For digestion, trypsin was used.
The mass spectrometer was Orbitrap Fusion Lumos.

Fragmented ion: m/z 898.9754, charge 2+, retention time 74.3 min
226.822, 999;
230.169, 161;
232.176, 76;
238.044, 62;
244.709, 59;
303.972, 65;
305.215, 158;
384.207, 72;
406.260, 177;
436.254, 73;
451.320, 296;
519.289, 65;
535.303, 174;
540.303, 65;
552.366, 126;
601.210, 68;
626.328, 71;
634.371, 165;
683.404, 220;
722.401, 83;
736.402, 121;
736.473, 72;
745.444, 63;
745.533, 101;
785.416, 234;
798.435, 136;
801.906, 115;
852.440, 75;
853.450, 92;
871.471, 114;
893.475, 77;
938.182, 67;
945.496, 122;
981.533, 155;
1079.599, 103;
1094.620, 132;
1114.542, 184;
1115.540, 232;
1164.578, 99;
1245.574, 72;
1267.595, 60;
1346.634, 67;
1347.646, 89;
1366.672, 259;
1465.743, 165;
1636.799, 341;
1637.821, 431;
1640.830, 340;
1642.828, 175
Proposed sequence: [+304.2071]-TQ[+0.9840]VSMFDMTK[+304.2071]
Confidence: very strong, 99%
Mods: a TMTpro tag on the N-terminus, deamidation on Q2 and a TMTpro tag on K10; Calculated mass: 1795.9345 Da; Precursor mass error: +0.9 ppm; Intensity explained: 30%; Bond coverage: 8 of 9; Source protein: DM2 domain-containing protein (Bd1337, Q6MNC2); Location: 124-133; Taxon: Bdellovibrio bacteriovorus; Neutral mass: 1795.936 Da
What each peak is:
305.215,intact tag
406.260,b1
451.320,y1
535.303,b2
552.366,y2
634.371,b3
683.404,y3
798.435,y4
852.440,b5
945.496,y5
1114.542,b7
1115.540,b7 isotope
1245.574,b8
1346.634,b9
1347.646,b9 isotope